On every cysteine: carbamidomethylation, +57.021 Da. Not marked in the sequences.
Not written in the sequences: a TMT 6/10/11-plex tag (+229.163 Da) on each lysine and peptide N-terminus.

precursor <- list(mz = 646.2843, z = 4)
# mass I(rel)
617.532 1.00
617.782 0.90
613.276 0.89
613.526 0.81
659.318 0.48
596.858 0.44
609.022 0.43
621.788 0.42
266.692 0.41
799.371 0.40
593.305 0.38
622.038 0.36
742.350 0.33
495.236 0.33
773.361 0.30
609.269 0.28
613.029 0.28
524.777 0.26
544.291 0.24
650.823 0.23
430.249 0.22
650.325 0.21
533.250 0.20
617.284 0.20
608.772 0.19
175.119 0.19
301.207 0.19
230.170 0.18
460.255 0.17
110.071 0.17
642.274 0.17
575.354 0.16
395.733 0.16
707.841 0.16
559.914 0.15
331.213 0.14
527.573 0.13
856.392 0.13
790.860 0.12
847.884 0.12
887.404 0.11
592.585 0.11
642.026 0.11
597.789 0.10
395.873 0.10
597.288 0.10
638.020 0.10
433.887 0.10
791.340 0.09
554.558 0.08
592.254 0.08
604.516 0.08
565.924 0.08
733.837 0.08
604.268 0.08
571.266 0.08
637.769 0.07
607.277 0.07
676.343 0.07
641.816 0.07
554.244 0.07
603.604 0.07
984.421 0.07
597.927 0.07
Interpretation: AENDNNNS(ph)DNHEEEEKR [99%]
Theoretical neutral mass: 2581.1084 Da
Mass error: -0.1 ppm
Share of listed intensity explained: 45%
Backbone bonds with an ion: 16 of 16
Protein's organism: Danio rerio
Neutral mass: 2581.108 Da
Order taken from the database: none
Fragment annotation: imm(H) (110.071), y1 (175.119), intact tag (230.170), y2 2+ (266.692), b1 (301.207), y3 2+ (331.213), y4 2+ (395.733), y7 3+ (395.873), b2 (430.249), y8 3+ (433.887), y5 2+ (460.255), y6 2+ (524.777), b3 (544.291), y7 2+ (593.305), parent-H3PO4 4+ (621.788), parent-H3PO4 4+ iso1 (622.038), y8-NH3 2+ (641.816), parent-NH3 4+ (642.026), parent-NH3 4+ iso1 (642.274), y8 2+ (650.325), y8 2+ iso1 (650.823), b4 (659.318), y9 2+ (707.841), y10-H3PO4 2+ (742.350), b5 (773.361), y10 2+ (791.340), y11-H3PO4 2+ (799.371), y12-H3PO4 2+ (856.392), b6 (887.404), b7-NH3 (984.421)

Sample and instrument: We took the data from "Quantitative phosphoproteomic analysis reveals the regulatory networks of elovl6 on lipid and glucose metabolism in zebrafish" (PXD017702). Sample: Danio rerio. Enzyme: trypsin. Mass spectrometer Q Exactive Plus, fragmentation HCD.